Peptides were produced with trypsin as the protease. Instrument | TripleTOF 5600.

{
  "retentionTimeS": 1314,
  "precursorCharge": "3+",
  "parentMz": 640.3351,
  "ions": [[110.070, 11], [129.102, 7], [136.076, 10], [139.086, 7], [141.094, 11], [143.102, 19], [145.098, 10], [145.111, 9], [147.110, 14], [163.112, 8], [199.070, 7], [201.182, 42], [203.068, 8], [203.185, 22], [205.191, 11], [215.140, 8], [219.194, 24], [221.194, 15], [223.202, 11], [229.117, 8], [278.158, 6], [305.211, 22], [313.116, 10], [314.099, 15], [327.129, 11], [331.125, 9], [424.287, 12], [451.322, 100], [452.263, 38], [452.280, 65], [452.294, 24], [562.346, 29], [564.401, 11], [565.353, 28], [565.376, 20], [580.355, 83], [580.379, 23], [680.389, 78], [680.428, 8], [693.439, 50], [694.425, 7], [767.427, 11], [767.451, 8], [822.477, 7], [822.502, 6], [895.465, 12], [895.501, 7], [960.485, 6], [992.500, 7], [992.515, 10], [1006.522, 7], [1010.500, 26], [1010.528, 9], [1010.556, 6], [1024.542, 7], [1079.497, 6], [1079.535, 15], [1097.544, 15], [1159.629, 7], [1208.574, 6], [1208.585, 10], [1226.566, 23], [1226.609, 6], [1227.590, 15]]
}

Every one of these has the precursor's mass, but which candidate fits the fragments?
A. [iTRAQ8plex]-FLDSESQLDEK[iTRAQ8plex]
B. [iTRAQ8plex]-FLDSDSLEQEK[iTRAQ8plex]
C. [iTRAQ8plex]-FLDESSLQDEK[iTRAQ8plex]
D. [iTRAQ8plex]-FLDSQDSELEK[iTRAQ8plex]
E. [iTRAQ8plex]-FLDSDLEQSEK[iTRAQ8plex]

Pick D, [iTRAQ8plex]-FLDSQDSELEK[iTRAQ8plex]. Matches among the b and y ions: 6 for A, 6 for B, 5 for C, 13 for D and 6 for E.

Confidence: 99%
What each peak is:
| m/z | ion |
|---|---|
| 229.117 | int(LD) |
| 305.211 | intact tag |
| 331.125 | int(DSQ) |
| 424.287 | a1+ |
| 451.322 | y1+ |
| 452.280 | b1+ |
| 562.346 | y2-H2O+ |
| 565.376 | b2+ |
| 580.355 | y2+ |
| 680.389 | b3+ |
| 693.439 | y3+ |
| 767.427 | b4+ |
| 822.477 | y4+ |
| 895.465 | b5+ |
| 992.500 | b6-H2O+ |
| 1006.522 | y6-H2O+ |
| 1010.500 | b6+ |
| 1024.542 | y6+ |
| 1079.535 | b7-H2O+ |
| 1097.544 | b7+ |
| 1208.574 | b8-H2O+ |
| 1226.566 | b8+ |